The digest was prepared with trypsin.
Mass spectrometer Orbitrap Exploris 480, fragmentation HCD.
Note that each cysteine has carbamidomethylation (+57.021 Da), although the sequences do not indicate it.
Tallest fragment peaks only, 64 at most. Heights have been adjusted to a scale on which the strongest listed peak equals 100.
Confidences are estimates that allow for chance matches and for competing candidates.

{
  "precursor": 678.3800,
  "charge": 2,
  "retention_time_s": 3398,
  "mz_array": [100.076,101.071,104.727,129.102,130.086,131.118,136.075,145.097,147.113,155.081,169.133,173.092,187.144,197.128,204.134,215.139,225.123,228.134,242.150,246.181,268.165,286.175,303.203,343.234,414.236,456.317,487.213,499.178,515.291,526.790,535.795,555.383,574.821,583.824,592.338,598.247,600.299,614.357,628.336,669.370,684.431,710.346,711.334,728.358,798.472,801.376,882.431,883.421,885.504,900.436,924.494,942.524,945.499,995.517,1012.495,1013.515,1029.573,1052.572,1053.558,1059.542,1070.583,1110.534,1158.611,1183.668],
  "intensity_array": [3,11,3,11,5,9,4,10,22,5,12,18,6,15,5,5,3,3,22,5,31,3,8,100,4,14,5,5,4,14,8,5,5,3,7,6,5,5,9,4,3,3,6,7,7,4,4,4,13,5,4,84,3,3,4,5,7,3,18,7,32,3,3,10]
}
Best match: ATLQGSNEVIPVK
Match confidence: 0.99
PTMs: none | Elemental formula: C59H102N16O20 | Precursor mass error: -0.1 ppm | Share of listed intensity explained: 80% | Bond coverage: 11 of 12 | Observed mass: 1354.745 Da | Stretches of unproven order: A1-T2
Assigned peaks:
* 147.113 = y1 +K
* 246.181 = y2 +V
* 343.234 = y3 +P
* 456.317 = y4 +I
* 555.383 = y5 +V
* 684.431 = y6 +E
* 798.472 = y7 +N
* 885.504 = y8 +S
* 942.524 = y9 +G
* 1070.583 = y10 +Q
* 535.795 = y10^2
* 1183.668 = y11 +L
* 592.338 = y11^2
* 173.092 = b2 +AT
* 286.175 = b3 +L
* 414.236 = b4 +Q
* 801.376 = b8
* 900.436 = b9 +V
* 129.102 = y1-H2O
* 130.086 = y1-NH3
* 1052.572 = y10-H2O
* 1053.558 = y10-NH3
* 526.790 = y10-H2O^2
* 583.824 = y11-NH3^2
* 155.081 = b2-H2O
* 268.165 = b3-H2O
* 882.431 = b9-H2O
* 883.421 = b9-NH3
* 995.517 = b10-H2O
* 145.097 = a2
* 669.370 = parent-H2O^2
* 169.133 = int. PV-CO
* 187.144 = int. TL-CO
* 197.128 = int. PV
* 215.139 = int. TL
* 242.150 = int. LQ
* 101.071 = Imm-Q